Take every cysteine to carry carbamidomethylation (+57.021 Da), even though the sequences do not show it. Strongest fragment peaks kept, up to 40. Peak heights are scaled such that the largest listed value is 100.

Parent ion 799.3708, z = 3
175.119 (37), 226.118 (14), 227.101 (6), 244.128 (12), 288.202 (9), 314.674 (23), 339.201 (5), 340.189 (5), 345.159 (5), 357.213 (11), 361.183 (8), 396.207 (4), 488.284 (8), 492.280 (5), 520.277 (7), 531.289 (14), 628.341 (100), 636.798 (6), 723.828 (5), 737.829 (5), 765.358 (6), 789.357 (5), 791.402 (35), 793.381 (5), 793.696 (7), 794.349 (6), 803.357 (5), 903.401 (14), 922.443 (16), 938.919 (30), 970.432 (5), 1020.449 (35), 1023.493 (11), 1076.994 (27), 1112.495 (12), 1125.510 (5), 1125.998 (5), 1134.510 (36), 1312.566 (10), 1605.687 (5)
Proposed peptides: not identified
Precursor neutral mass: 2395.091 Da

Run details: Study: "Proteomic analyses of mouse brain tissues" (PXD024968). This sample is of Mus musculus origin. Digestion of the proteins employed trypsin. Spectra were acquired by HCD fragmentation; the instrument was Q Exactive HF.